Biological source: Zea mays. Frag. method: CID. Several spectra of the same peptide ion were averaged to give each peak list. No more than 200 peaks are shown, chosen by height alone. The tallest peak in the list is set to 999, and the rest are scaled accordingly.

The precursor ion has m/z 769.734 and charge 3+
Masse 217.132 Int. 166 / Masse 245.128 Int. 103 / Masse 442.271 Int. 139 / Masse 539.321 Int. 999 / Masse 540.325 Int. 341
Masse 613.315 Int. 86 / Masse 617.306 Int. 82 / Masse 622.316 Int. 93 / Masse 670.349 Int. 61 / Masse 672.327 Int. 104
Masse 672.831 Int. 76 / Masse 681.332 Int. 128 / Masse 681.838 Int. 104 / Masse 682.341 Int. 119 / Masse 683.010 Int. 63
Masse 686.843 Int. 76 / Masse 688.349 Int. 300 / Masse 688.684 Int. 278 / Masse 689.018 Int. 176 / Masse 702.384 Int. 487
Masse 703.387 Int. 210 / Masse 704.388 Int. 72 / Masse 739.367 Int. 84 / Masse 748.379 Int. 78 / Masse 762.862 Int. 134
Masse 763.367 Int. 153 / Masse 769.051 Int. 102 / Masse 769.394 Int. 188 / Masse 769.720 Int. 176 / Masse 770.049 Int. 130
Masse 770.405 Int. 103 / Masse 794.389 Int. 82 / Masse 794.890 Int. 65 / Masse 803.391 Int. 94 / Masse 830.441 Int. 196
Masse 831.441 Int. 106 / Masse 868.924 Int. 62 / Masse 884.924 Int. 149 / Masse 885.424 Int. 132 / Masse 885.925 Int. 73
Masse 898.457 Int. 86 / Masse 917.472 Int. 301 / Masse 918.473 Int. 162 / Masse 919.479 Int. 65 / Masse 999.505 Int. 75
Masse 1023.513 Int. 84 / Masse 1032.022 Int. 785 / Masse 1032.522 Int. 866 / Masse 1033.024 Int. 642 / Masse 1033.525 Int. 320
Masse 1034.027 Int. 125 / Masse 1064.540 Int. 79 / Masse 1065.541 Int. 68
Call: MIPTKPM[Oxidation]VVETFSQYPPLGR [90%]
Share of listed intensity explained: 78%
Backbone bonds with an ion: 8 of 19
Peak assignments: y4 (442.271) | y5 +P (539.321) | y6 +Y (702.384) | y7 +Q (830.441) | y8 +S (917.472) | y9 +F (1064.540) | y15²⁺ (868.924) | y18²⁺ +PTK (1032.022) | b2 +MI (245.128) | b11²⁺ (622.316) | b13²⁺ +FS (739.367) | b14²⁺ +Q (803.391) | b15²⁺ +Y (884.924) | y12-H2O²⁺ (688.349) | y18-NH3²⁺ (1023.513) | b11-H2O²⁺ (613.315) | b12-H2O²⁺ (686.843) | b14-H2O²⁺ (794.389) | a2 (217.132) | p³⁺ (769.720) | int. PTKPM[Oxidation]V (670.349) | y5 M+1 (540.325) | y6 M+1 (703.387) | y6 M+2 (704.388) | p³⁺ M+1 (770.049) | b14-H2O²⁺ M+1 (794.890) | y7 M+1 (831.441) | b15²⁺ M+1 (885.424) | b15²⁺ M+2 (885.925) | y8 M+1 (918.473) | y8 M+2 (919.479) | y18²⁺ M+1 (1032.522) | y18²⁺ M+2 (1033.024) | y18²⁺ M+3 (1033.525) | y9 M+1 (1065.541)